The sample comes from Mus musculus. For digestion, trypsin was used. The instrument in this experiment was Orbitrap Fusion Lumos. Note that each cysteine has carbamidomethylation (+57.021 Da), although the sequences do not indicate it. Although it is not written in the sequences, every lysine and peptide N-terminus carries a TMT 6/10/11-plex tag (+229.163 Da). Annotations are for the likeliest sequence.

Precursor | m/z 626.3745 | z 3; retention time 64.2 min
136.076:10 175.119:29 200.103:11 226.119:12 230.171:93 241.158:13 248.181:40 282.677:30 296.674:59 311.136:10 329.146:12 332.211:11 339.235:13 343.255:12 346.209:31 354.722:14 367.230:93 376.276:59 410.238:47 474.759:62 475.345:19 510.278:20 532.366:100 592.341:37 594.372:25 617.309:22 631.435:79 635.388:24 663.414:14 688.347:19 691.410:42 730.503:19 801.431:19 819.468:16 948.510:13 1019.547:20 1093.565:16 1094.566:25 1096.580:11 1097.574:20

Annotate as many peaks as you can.
| m/z | ion |
|---|---|
| 532.366 | y3 |
| 230.171 | intact tag |
| 367.230 | b1 |
| 631.435 | y4 |
| 474.759 | b6^2 |
| 296.674 | b3^2 |
| 376.276 | y1 |
| 410.238 | b5^2 |
| 691.410 | b4 |
| 592.341 | b3 |
| 346.209 | b4^2 |
| 510.278 | b7^2 |
| 1019.547 | b7 |
| 730.503 | y5 |
| 475.345 | y2 |
| 819.468 | b5 |
| 663.414 | a4 |
| 339.235 | a1 |
| 948.510 | b6 |
| 226.119 | int. PQ |
| 329.146 | int. QEA |
| 200.103 | int. AQ |
| 311.136 | int. QEA-H2O |

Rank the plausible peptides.
HPQVQEAQVVGVK
How sure: secure, 99%
Probably mixed in: GGASDALLYR [z=2] - y1 175.119, b5 617.309, y5 635.388, b6 688.347, b7 801.431